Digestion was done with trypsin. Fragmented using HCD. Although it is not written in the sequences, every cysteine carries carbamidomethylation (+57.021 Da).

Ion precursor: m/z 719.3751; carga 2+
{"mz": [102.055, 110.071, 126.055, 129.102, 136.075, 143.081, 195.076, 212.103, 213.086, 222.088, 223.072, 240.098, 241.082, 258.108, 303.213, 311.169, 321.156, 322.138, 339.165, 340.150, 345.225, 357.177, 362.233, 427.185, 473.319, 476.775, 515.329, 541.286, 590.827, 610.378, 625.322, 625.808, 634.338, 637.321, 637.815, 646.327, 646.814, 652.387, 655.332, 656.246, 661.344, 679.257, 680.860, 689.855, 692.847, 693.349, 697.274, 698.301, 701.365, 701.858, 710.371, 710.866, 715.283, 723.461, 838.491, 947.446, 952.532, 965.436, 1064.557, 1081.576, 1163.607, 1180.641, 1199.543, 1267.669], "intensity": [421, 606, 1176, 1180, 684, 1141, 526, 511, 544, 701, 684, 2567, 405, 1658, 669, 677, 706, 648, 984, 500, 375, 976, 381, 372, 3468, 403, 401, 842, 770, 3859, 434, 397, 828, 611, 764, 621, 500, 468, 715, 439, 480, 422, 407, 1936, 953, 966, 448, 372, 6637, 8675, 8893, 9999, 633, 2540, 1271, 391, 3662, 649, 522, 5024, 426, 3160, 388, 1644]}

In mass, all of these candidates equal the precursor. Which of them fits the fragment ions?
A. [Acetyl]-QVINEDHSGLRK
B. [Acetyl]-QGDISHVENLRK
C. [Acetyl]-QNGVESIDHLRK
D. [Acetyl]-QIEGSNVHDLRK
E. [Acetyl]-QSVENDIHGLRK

Which one? E, [Acetyl]-QSVENDIHGLRK.

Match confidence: 99%
Assigned peaks: y2 = 303.213; y4 = 473.319; y5 = 610.378; y6 = 723.461; y6(2+) = 362.233; y7 = 838.491; y8 = 952.532; y8(2+) = 476.775; y9 = 1081.576; y9(2+) = 541.286; y10 = 1180.641; y10(2+) = 590.827; y11 = 1267.669; y11(2+) = 634.338; b2 = 258.108; b3 = 357.177; b6 = 715.283; b8 = 965.436; b11(2+) = 646.327; y1-H2O = 129.102; y9-NH3 = 1064.557; y10-NH3 = 1163.607; b2-H2O = 240.098; b2-NH3 = 241.082; b3-H2O = 339.165; b3-NH3 = 340.150; b6-H2O = 697.274; b11-H2O(2+) = 637.321; b11-NH3(2+) = 637.815; a1 = 143.081; parent-H2O(2+) = 710.371; parent-NH3(2+) = 710.866; immonium E = 102.055; immonium H = 110.071